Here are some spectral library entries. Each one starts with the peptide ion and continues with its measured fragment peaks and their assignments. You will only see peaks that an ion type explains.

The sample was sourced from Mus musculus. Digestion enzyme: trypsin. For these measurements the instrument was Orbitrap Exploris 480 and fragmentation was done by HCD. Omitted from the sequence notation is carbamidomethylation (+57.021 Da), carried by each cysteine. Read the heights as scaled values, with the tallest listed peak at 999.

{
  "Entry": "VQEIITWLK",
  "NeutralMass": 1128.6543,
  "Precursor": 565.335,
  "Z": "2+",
  "masses": [129.103, 130.086, 147.113, 159.092, 197.128, 199.181, 200.140, 211.108, 215.139, 227.175, 228.135, 258.108, 260.197, 288.133, 357.176, 446.277, 457.266, 470.264, 506.794, 547.326, 660.411, 773.488, 884.518, 902.536, 1013.569, 1030.601],
  "heights": [147, 81, 105, 51, 51, 82, 76, 281, 51, 64, 574, 86, 113, 44, 188, 133, 86, 45, 354, 365, 303, 450, 101, 999, 229, 127],
  "assignment": ["y1-H2O", "y1-NH3", "y1", "imm(W)", "int IT-H2O", "int II-CO", "a2", "b2-NH3", "int IT", "int II", "b2", "int QE", "y2", "int TW", "b3", "y3", "int EIIT", "b4", "y8-H2O++", "y4", "y5", "y6", "y7-H2O", "y7", "y8-NH3", "y8"]
}
Estimated probability: 0.99

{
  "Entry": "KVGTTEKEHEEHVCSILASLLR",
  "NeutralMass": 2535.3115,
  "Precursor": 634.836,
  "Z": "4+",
  "masses": [110.071, 175.120, 185.129, 209.140, 237.135, 288.205, 488.322, 555.595, 559.357, 584.604, 630.577, 630.827, 672.441, 703.336, 751.370, 752.870, 770.390, 785.531, 803.419, 867.403, 872.560, 876.411, 932.954, 1015.572, 1032.581],
  "heights": [706, 156, 140, 306, 486, 153, 440, 313, 999, 335, 210, 211, 986, 283, 143, 179, 607, 155, 292, 281, 306, 229, 244, 178, 403],
  "assignment": ["imm(H)", "y1", "int LA", "int HV-CO", "int HV", "y2", "y4", "b14+++", "y5", "b15+++", "precursor-NH3++++", "precursor-NH3++++ isotope", "y6", "b12++", "y19+++", "b13++", "y20+++", "y7", "y21+++", "b15-H2O++", "y8", "b15++", "b16++", "y9-NH3", "y9"]
}
Estimated probability: 0.99